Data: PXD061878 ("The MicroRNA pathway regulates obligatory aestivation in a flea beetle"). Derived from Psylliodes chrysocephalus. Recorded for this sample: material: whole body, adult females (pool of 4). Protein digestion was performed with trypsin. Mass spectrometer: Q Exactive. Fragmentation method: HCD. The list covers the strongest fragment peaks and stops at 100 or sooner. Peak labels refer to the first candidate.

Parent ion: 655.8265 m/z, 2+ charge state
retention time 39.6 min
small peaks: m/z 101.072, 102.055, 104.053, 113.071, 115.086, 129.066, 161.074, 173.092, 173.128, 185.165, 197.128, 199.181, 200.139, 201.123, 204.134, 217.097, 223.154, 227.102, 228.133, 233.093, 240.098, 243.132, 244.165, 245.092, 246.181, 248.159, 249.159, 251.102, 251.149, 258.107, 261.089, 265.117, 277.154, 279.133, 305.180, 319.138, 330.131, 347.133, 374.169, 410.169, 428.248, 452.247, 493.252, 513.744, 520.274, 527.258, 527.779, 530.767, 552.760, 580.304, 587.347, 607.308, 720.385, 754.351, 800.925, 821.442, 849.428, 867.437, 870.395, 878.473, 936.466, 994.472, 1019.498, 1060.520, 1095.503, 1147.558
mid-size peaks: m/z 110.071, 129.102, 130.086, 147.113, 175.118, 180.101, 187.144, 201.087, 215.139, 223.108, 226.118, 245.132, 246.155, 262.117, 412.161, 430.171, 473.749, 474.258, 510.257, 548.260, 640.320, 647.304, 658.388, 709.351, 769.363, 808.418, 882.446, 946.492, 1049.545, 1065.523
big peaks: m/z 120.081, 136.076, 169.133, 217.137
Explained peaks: 120.081 imm(F); 136.076 imm(Y); 175.118 y1; 245.092 b2-17; 246.155 y2; 262.117 b2; 319.138 b3; 474.258 y4; 587.347 y5; 647.304 precursor-17^2; 658.388 y6; 821.442 y7; 878.473 y8; 1049.545 y10
Putative peptide: FNGNGYAILDAR - firm
PTMs: none; Chemical formula: C58H87N17O18; Monoisotopic mass: 1309.6415 Da; Mass error: -2.3 ppm; Bonds covered: 9 of 11; Taxon: Psylliodes chrysocephalus; Measured neutral mass: 1309.638 Da; Stretches of unproven order: F1-N2, L9-D10